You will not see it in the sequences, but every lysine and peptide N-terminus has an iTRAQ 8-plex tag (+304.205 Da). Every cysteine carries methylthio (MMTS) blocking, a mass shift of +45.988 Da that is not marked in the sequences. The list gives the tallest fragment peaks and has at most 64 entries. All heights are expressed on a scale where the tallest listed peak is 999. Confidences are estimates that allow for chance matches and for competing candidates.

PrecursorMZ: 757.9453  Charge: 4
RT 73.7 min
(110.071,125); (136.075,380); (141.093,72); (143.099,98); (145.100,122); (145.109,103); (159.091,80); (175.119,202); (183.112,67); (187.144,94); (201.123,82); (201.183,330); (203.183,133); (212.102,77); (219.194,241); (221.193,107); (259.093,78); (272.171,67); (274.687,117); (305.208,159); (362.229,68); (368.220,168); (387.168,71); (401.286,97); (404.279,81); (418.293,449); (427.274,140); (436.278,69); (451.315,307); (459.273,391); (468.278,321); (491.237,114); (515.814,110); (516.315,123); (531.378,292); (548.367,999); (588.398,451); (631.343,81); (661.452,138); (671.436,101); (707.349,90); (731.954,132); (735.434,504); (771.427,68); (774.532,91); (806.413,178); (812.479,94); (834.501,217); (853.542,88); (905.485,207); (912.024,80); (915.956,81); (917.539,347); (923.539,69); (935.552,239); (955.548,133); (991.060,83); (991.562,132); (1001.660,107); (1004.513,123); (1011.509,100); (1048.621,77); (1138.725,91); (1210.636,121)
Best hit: LLGM[Oxidation]VTIASGGVM[Oxidation]PNIHNLLLPK (confidence 0.99)
Explained intensity: 53%
Cleavages seen: 16 of 22
Observed mass: 3027.752 Da
Residues whose order the peaks leave open: G10-M13, P14-I16, N18-L19
What each peak is:
(110.071,125) = imm(H); (136.075,380) = ?; (141.093,72) = ?; (143.099,98) = ?; (145.100,122) = ?; (145.109,103) = ?; (159.091,80) = ?; (175.119,202) = ?; (183.112,67) = internal VT-H2O; (187.144,94) = ?; (201.123,82) = internal VT; (201.183,330) = ?; (203.183,133) = ?; (212.102,77) = internal PN; (219.194,241) = ?; (221.193,107) = ?; (259.093,78) = ?; (272.171,67) = ?; (274.687,117) = y2++; (305.208,159) = intact tag; (362.229,68) = ?; (368.220,168) = ?; (387.168,71) = ?; (401.286,97) = ?; (404.279,81) = ?; (418.293,449) = b1; (427.274,140) = ?; (436.278,69) = ?; (451.315,307) = y1; (459.273,391) = ?; (468.278,321) = ?; (491.237,114) = ?; (515.814,110) = ?; (516.315,123) = ?; (531.378,292) = b2; (548.367,999) = y2; (588.398,451) = b3; (631.343,81) = ?; (661.452,138) = y3; (671.436,101) = b4-CH4SO; (707.349,90) = ?; (731.954,132) = y10++; (735.434,504) = b4; (771.427,68) = ?; (774.532,91) = y4; (806.413,178) = ?; (812.479,94) = ?; (834.501,217) = b5; (853.542,88) = ?; (905.485,207) = ?; (912.024,80) = y14++; (915.956,81) = ?; (917.539,347) = b6-H2O; (923.539,69) = y15-CH4SO++; (935.552,239) = b6; (955.548,133) = y15++; (991.060,83) = y16++; (991.562,132) = y16++ iso1; (1001.660,107) = y6; (1004.513,123) = ?; (1011.509,100) = ?; (1048.621,77) = b7; (1138.725,91) = y7; (1210.636,121) = ?

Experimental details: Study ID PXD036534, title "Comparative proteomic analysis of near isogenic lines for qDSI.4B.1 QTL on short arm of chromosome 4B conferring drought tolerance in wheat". The biological material was derived from Triticum aestivum. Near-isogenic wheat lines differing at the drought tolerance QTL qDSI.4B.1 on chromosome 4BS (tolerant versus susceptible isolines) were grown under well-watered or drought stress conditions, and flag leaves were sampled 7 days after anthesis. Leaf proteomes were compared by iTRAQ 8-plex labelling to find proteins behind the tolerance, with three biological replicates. Recorded for this sample: strain: near-isogenic line pair qDSI.4B.1-8; material: flag leaf; time: 7 days after anthesis; fraction: 8. Proteolytic enzyme: trypsin. The peptides were measured on Q Exactive HF.